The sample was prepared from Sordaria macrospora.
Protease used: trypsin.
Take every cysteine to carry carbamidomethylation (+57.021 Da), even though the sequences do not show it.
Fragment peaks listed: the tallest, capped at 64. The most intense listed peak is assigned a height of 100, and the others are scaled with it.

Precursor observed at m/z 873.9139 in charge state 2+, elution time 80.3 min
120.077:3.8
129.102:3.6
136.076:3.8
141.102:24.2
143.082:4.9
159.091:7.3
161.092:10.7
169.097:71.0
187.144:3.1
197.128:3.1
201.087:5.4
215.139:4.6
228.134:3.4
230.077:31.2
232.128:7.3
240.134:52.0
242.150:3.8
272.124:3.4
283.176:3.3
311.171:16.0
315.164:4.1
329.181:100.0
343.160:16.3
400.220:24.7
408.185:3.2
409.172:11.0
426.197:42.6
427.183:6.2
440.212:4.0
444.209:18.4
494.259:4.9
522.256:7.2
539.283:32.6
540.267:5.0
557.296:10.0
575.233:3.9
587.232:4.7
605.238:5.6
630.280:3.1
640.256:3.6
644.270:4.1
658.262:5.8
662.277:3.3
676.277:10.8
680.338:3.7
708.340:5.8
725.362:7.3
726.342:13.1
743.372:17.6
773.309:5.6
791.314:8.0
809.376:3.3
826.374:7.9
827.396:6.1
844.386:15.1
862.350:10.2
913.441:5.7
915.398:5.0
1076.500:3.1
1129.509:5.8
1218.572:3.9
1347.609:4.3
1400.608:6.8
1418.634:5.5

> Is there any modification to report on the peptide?
No.

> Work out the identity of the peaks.
161.09: y2, 232.13: y3, 329.18: y4, 400.22: y5, 230.08: b2, 343.16: b3, 444.21: b4, 557.30: b5, 743.37: b6, 1218.57: b11, 1347.61: b12, 1418.63: b13, 143.08: y2-H2O, 311.17: y4-H2O, 426.20: b4-H2O, 427.18: b4-NH3, 539.28: b5-H2O, 540.27: b5-NH3, 725.36: b6-H2O, 726.34: b6-NH3, 827.40: b7-NH3, 913.44: b8-H2O, 1129.51: b10-H2O, 315.16: a3, 141.10: int(AP-CO), 169.10: int(AP), 187.14: int(LT-CO), 197.13: int(LT-H2O), 201.09: int(EA), 215.14: int(LT), 228.13: int(NL), 240.13: int(APA), 272.12: int(AEA), 159.09: imm(W)

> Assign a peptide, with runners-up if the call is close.
DNLTLWTSSEAEAPAAA
How sure: 99%